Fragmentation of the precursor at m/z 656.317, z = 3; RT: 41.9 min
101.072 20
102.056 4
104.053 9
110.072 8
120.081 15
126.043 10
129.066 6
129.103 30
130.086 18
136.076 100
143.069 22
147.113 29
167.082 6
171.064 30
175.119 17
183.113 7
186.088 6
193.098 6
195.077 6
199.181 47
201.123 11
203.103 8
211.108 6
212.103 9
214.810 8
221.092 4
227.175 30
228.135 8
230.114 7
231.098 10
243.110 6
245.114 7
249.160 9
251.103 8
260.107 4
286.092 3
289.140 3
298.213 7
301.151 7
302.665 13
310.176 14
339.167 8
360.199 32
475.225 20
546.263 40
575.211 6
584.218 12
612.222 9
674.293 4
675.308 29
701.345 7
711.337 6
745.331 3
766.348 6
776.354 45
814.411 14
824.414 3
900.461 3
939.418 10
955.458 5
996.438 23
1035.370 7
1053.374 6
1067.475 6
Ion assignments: y1 175.119, y3 360.199, y4 475.225, y5 546.263, y6 675.308, y7 776.354, y8 939.418, y9 996.438, y10 1067.475, b2 227.175, b3 298.213, b8 900.461, a2 199.181, int. AG 129.066, int. NA 186.088, int. GY-CO 193.098, int. TE-CO 203.103, int. TQ-H2O 212.103, int. GY 221.092, int. TQ 230.114, int. TE 231.098, int. QN 243.110, int. QM 260.107, int. ATQ 301.151, Q immonium 101.072, E immonium 102.056, M immonium 104.053, Y immonium 136.076
Top hit: LIATQMQNAGYTEADANR
Probability: 99%
Other candidates: none
Modified residues: none
Molecular formula: C81H131N25O30S
Theoretical neutral mass: 1965.9214 Da
Explained intensity: 58%
Bonds covered: 11 of 17
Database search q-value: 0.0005
Precursor neutral mass: 1965.929 Da
Order not shown by the fragments: T4-N8, A16-N17

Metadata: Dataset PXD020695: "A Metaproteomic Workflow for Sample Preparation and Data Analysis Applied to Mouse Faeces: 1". Recorded for this sample: organism: mouse gut metagenome; material: faeces. Digest: trypsin. Precursors were fragmented using HCD; instrument: Q Exactive HF.